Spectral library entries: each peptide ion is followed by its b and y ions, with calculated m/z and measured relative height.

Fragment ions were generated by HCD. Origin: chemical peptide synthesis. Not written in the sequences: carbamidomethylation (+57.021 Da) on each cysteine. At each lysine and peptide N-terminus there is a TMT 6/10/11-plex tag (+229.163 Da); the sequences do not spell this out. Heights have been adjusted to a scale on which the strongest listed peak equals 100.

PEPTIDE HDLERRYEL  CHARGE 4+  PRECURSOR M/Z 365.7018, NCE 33
132.102 / 15 = y1, 184.118 / 100 = b1^2, 241.632 / 29 = b2^2, 261.145 / 1 = y2,
294.166 / 2 = b5^3, 298.174 / 5 = b3^2, 326.850 / 1 = y7^3, 346.200 / 9 = b6^3,
362.695 / 3 = b4^2, 365.193 / 2 = y8^3, 367.229 / 56 = b1, 368.709 / 39 = y5^2,
400.554 / 2 = b7^3, 433.230 / 98 = y6^2, 440.746 / 4 = b5^2, 443.568 / 6 = b8^3,
482.256 / 57 = b2, 489.772 / 68 = y7^2, 518.796 / 1 = b6^2, 547.285 / 84 = y8^2,
580.309 / 4 = y4, 595.340 / 3 = b3, 724.383 / 2 = b4

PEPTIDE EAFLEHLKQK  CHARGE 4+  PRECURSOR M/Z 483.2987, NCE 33
359.213 / 3 = b1, 371.250 / 42 = y5^3, 376.276 / 9 = y1, 414.264 / 4 = y6^3,
430.250 / 15 = b2, 431.300 / 89 = y3^2, 451.959 / 3 = y7^3, 476.287 / 17 = b8^3,
478.756 / 32 = b6^2, 487.842 / 100 = y4^2, 500.982 / 1 = y8^3, 504.334 / 14 = y2,
518.973 / 5 = b9^3, 524.661 / 2 = y9^3, 535.298 / 4 = b7^2, 556.371 / 46 = y5^2,
577.318 / 33 = b3, 620.893 / 16 = y6^2, 677.435 / 3 = y7^2, 690.402 / 15 = b4,
819.445 / 25 = b5

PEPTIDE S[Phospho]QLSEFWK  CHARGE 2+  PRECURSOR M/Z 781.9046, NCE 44
376.276 / 100 = y1, 397.169 / 15 = b1, 562.355 / 64 = y2, 638.311 / 4 = b3,
709.423 / 37 = y3, 838.466 / 10 = y4, 925.498 / 18 = y5, 1038.582 / 7 = y6

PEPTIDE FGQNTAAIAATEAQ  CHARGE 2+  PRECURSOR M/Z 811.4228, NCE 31
147.076 / 30 = y1, 218.114 / 34 = y2, 347.156 / 2 = y3, 377.239 / 3 = b1,
448.204 / 5 = y4, 519.241 / 2 = y5, 562.319 / 3 = b3, 590.278 / 3 = y6,
676.362 / 5 = b4, 777.409 / 8 = b5, 848.446 / 23 = b6, 919.484 / 100 = b7,
1032.568 / 42 = b8, 1103.605 / 28 = b9, 1174.642 / 16 = b10, 1275.689 / 5 = b11,
1404.732 / 9 = b12, 1475.769 / 3 = b13

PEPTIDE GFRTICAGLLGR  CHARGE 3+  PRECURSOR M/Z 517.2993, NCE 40
175.119 / 100 = y1, 232.140 / 20 = y2, 287.192 / 14 = b1, 295.684 / 20 = b3^2,
345.224 / 22 = y3, 402.750 / 7 = b5^2, 434.260 / 19 = b2, 458.309 / 7 = y4,
515.330 / 48 = y5, 546.795 / 41 = b8^2, 586.367 / 45 = y6, 603.337 / 15 = b9^2,
688.390 / 15 = b11^2, 746.398 / 56 = y7, 859.482 / 16 = y8, 960.530 / 14 = y9,
1092.582 / 9 = b8

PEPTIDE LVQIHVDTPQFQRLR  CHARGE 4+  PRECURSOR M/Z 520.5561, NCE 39
175.119 / 24 = y1, 288.203 / 6 = y2, 343.254 / 38 = b1, 360.219 / 2 = y5^2,
410.766 / 11 = b5^2, 424.248 / 2 = y6^2, 442.323 / 59 = b2, 460.300 / 2 = b6^2,
466.253 / 7 = y11^3, 472.775 / 20 = y7^2, 517.813 / 15 = b7^2, 523.299 / 58 = y8^2,
568.337 / 7 = b8^2, 570.381 / 100 = b3, 580.812 / 23 = y9^2, 630.346 / 28 = y10^2,
683.465 / 36 = b4, 698.876 / 15 = y11^2, 719.431 / 3 = y5, 755.418 / 2 = y12^2,
819.447 / 1 = y13^2, 820.524 / 2 = b5, 847.490 / 2 = y6, 944.542 / 5 = y7,
1045.590 / 4 = y8, 1160.617 / 3 = y9

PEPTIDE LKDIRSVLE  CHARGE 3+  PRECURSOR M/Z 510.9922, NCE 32
148.060 / 8 = y1, 261.145 / 7 = y2, 343.254 / 2 = b1, 350.760 / 2 = b2^2,
408.273 / 100 = b3^2, 464.815 / 4 = b4^2, 542.866 / 1 = b5^2, 586.382 / 2 = b6^2,
594.861 / 5 = y8^2, 603.346 / 2 = y5, 635.916 / 5 = b7^2, 692.458 / 5 = b8^2,
716.430 / 67 = y6, 815.539 / 1 = b3, 831.457 / 2 = y7

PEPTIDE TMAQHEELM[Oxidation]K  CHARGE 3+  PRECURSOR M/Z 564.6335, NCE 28
318.701 / 6 = y3^2, 376.276 / 28 = y1, 399.710 / 40 = b5^2, 447.744 / 6 = y5^2,
462.258 / 3 = b2, 464.231 / 95 = b6^2, 516.273 / 19 = y6^2, 523.311 / 36 = y2,
528.753 / 100 = b7^2, 533.295 / 14 = b3, 585.295 / 52 = b8^2, 636.395 / 25 = y3,
658.812 / 13 = b9^2, 661.354 / 45 = b4, 765.438 / 34 = y4, 798.413 / 10 = b5,
894.480 / 15 = y5

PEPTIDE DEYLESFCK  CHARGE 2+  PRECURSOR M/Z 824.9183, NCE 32
345.197 / 73 = b1, 376.276 / 50 = y1, 474.240 / 94 = b2, 536.306 / 56 = y2,
637.303 / 95 = b3, 683.375 / 36 = y3, 750.387 / 70 = b4, 770.407 / 99 = y4,
879.430 / 100 = b5, 899.449 / 74 = y5, 966.462 / 44 = b6, 1012.534 / 49 = y6,
1113.530 / 22 = b7, 1175.597 / 47 = y7, 1273.561 / 16 = b8, 1304.639 / 35 = y8

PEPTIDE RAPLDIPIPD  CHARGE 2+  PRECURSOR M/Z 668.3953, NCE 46
231.098 / 53 = y2, 386.271 / 11 = b1, 391.740 / 100 = b5^2, 448.282 / 3 = b6^2,
457.308 / 4 = b2, 496.808 / 7 = b7^2, 554.361 / 1 = b3, 667.445 / 7 = b4,
782.472 / 91 = b5, 895.556 / 7 = b6, 992.609 / 2 = b7

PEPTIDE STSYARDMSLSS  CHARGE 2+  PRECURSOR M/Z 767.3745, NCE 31
106.050 / 2 = y1, 193.082 / 16 = y2, 306.166 / 3 = y3, 317.202 / 27 = b1,
418.250 / 13 = b2, 448.245 / 21 = b6^2, 505.282 / 10 = b3, 505.759 / 100 = b7^2,
571.279 / 15 = b8^2, 609.277 / 3 = y11^2, 614.795 / 33 = b9^2, 668.345 / 19 = b4,
671.337 / 63 = b10^2, 714.853 / 91 = b11^2, 739.382 / 18 = b5, 795.367 / 3 = y7,
866.404 / 7 = y8, 1010.510 / 3 = b7, 1029.467 / 7 = y9, 1116.499 / 11 = y10,
1141.551 / 5 = b8, 1217.547 / 21 = y11, 1228.583 / 5 = b9

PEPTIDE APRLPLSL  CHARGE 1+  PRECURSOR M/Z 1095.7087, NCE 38
219.134 / 3 = y2, 301.207 / 100 = b1, 398.260 / 6 = b2, 429.271 / 23 = y4,
542.355 / 6 = y5, 554.361 / 75 = b3, 667.445 / 17 = b4, 795.509 / 32 = y7,
877.582 / 7 = b6, 964.614 / 8 = b7